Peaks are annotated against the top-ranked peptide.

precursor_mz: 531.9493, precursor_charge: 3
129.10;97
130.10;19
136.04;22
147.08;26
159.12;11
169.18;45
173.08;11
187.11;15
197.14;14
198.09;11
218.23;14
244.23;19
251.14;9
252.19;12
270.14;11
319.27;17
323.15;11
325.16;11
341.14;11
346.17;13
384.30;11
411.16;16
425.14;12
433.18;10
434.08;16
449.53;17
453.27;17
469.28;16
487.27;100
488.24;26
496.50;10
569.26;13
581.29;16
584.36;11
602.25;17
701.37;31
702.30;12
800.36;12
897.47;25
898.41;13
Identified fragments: y(1) at 147.08; y(2) at 218.23; y(3) at 319.27; y(5) at 487.27; y(5)²⁺ at 244.23; y(6) at 602.25; y(7) at 701.37; y(8) at 800.36; y(9) at 897.47; y(9)²⁺ at 449.53; b(5) at 569.26; y(1)-H2O at 129.10; y(5)-H2O at 469.28; y(5) M+1 at 488.24; y(7) M+1 at 702.30; y(9) M+1 at 898.41
Candidate: KS(ph)SSVKPVVDPATAK
Reliability: tentative
Other possibilities: KSS(ph)SVKPVVDPATAK [speculative]; KSSS(ph)VKPVVDPATAK [speculative]
The doubt is over which residue is modified.
Source protein: Anamorsin (Ciapin1, Q5XID1)

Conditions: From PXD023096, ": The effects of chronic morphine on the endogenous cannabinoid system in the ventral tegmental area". Species sampled: Rattus norvegicus. The mass spectrometer was Orbitrap Fusion Lumos. Fragments were measured at unit resolution, so match them within 0.5 m/z.